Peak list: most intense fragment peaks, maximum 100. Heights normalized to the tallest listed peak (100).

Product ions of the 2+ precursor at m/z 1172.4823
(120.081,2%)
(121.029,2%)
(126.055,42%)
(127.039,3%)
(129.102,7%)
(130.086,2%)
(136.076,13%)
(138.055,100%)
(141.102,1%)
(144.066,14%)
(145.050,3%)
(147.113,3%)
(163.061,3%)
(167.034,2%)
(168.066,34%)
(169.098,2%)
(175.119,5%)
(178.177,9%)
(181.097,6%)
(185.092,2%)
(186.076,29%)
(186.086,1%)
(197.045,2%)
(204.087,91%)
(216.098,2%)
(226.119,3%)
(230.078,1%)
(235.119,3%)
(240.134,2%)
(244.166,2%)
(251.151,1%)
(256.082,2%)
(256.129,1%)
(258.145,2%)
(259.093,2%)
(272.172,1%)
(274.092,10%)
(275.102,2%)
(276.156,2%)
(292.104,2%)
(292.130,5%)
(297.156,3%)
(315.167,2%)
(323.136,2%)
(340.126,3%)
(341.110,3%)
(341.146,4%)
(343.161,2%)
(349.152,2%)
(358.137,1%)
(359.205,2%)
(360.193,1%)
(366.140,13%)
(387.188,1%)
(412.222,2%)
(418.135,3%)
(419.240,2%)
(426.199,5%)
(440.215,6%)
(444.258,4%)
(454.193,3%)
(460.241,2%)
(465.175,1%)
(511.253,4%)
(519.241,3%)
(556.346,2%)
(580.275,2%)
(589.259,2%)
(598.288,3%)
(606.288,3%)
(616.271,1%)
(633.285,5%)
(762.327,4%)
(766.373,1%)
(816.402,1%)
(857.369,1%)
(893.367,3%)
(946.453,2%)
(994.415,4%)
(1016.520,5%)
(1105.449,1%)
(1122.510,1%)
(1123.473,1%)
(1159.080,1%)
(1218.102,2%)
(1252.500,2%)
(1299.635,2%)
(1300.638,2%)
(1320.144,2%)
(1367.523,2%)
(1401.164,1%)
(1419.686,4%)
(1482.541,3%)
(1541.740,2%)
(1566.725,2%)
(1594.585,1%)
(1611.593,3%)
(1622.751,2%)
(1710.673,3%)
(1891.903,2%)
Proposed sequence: YQGDGIVEDDEETMENNEEK
Estimated confidence: 90%
Next best: none close
Modifications: none
Formula: C94H142N24O44S
Calculated mass: 2342.9332 Da
Precursor mass error: +7.2 ppm
Matched intensity: 12%
Bond coverage: 13 of 19
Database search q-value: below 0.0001
Protein match: Bcl-2-associated transcription factor 1 (Bclaf1, Q8K019)
Position in protein: 891-910
Peak identities: 129.102 y1-18 | 130.086 y1-17 | 136.076 imm Y | 147.113 y1 | 258.145 y2-18 | 275.102 b2-17 | 276.156 y2 | 292.130 b2 | 349.152 b3 | 387.188 y3-18 | 519.241 y4 | 616.271 b6-18 | 633.285 y5 | 762.327 y6 | 893.367 y7 | 994.415 y8 | 1105.449 y9-18 | 1252.500 y10 | 1367.523 y11 | 1611.593 y13 | 1710.673 y14

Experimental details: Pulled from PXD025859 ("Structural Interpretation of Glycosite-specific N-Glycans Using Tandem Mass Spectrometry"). Experimental condition: organism: Mus musculus; material: brain; treatment: untreated; extract: MAX glycopeptide enrichment. Enzyme used for proteolysis: trypsin. Instrument used: Orbitrap Fusion Lumos. Fragmentation used: HCD.